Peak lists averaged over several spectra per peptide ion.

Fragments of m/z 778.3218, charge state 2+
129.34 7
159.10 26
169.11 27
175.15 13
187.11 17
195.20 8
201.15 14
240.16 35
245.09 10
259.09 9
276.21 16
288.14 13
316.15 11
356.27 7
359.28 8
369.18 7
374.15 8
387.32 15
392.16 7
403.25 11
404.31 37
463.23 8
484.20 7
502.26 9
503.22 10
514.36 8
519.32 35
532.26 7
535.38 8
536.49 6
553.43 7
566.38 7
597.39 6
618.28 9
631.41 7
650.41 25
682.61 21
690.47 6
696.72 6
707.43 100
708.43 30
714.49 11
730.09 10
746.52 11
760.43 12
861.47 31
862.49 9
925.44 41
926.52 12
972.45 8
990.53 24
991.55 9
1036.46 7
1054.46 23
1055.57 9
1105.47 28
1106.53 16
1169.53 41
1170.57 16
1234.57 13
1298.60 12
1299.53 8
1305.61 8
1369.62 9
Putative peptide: VSAEDEM[+15.9949]AGMDQTR (confidence 0.99)
Explained intensity: 62%; Cleavages seen: 11 of 13; Order taken from the database: V1-S2, M7-A8
Fragment annotation: 159.10 [a2+] | 169.11 [b2-H2O+] | 175.15 [y1+] | 187.11 [b2+] | 240.16 [b3-H2O+] | 276.21 [y2+] | 359.28 [a4+] | 369.18 [b4-H2O+] | 387.32 [b4+] | 404.31 [y3+] | 463.23 [y8++] | 484.20 [b5-H2O+] | 502.26 [b5+] | 519.32 [y4+] | 631.41 [b6+] | 650.41 [y5+] | 690.47 [y6-NH3+] | 707.43 [y6+] | 708.43 [y6+ isotope] | 760.43 [y7-H2O+ or b7-H2O+] | 925.44 [y8+] | 926.52 [y8+ isotope] | 1036.46 [y9-H2O+] | 1054.46 [y9+] | 1055.57 [y9+ isotope] | 1169.53 [y10+] | 1170.57 [y10+ isotope] | 1298.60 [y11+] | 1299.53 [y11+ isotope] | 1369.62 [y12+]

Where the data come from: Species sampled: Zea mays. The method of fragmentation was HCD. Fragment m/z values are accurate only to about 0.5.